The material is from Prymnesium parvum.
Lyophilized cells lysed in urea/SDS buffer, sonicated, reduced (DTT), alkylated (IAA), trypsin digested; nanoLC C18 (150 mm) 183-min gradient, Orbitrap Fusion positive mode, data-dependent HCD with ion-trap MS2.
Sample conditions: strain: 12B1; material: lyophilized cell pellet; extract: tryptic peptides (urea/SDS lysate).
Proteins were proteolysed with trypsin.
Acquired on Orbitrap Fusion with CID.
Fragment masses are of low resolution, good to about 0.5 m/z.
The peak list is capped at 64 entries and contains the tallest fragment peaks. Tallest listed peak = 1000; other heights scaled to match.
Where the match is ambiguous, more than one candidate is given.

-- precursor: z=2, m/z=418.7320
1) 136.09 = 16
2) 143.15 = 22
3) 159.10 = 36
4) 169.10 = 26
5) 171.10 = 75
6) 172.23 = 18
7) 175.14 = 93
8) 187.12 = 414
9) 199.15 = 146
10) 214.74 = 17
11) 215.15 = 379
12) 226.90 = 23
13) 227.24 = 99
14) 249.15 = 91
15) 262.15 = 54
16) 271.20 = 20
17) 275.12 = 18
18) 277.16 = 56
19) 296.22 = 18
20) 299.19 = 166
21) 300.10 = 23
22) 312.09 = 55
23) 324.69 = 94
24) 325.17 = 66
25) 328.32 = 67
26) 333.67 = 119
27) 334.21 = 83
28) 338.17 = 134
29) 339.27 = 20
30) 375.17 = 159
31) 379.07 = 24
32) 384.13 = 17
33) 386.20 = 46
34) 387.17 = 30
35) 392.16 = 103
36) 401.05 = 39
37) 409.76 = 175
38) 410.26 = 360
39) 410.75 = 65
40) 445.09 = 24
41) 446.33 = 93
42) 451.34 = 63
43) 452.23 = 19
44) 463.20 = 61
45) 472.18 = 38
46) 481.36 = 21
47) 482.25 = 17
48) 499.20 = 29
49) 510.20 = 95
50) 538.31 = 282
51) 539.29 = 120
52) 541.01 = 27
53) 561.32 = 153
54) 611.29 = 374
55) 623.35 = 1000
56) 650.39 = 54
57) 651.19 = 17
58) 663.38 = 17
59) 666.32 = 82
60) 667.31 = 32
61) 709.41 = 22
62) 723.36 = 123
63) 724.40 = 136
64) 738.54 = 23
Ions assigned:
136.09: Y immonium
143.15: a2
171.10: b2
175.14: y1
271.20: a3
299.19: b3
324.69: y5-H2O++
333.67: y5++
338.17: y2
386.20: b4
409.76: p-H2O++
451.34: y3
452.23: y3 iso1
481.36: b5-H2O
499.20: b5
538.31: y4
539.29: y4 iso1
666.32: y5
667.31: y5 iso1
723.36: y6
Shortlist:
* LGQSLYR: firm
Mass error: -6.9 ppm
Intensity explained: 27%
Cleavages seen: 6 of 6
Protein's organism: Prymnesium parvum
Residues whose order the peaks leave open: none